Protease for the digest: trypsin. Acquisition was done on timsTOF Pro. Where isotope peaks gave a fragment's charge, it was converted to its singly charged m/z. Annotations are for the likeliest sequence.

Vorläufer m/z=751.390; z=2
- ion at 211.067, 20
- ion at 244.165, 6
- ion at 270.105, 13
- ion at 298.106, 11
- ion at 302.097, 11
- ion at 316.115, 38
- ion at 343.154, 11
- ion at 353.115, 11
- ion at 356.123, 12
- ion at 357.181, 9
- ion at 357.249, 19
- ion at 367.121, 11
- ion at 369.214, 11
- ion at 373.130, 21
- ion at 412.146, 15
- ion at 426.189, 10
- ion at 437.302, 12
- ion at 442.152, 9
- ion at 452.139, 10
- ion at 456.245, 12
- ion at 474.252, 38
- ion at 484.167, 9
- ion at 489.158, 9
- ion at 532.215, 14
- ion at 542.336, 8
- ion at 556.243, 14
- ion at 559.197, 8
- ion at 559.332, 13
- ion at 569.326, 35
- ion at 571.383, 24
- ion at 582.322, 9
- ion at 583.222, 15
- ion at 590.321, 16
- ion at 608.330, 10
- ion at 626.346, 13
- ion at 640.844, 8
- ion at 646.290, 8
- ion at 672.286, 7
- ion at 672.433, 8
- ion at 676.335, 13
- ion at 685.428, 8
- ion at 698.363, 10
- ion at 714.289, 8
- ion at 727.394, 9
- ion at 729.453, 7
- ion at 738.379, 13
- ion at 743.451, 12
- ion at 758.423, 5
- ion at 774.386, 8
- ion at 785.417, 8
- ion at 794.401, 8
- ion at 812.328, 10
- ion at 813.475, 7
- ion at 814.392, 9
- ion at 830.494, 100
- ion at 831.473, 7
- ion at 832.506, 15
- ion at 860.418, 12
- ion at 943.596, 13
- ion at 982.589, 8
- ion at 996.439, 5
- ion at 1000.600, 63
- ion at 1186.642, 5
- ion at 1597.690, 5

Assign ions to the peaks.
m/z 244.165: y2 +PK
m/z 357.249: y3 +L
m/z 571.383: y5 +TL
m/z 672.433: y6 +T
m/z 830.494: y8 +SA
m/z 943.596: y9 +L
m/z 1000.600: y10 +G
m/z 316.115: b3 +DAE
m/z 373.130: b4 +G
m/z 559.197: b6 +EG
m/z 672.286: b7 +L
m/z 813.475: y8-NH3
m/z 982.589: y10-H2O
m/z 298.106: b3-H2O
m/z 484.167: b5-H2O
m/z 812.328: b9-H2O

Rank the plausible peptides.
DAEGEGLSATTLLPK
Posterior probability: 0.99
Runners-up: none close

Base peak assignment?
What appears at m/z 830.494 is y8, namely the last 8 residues (SATTLLPK), charge 1+.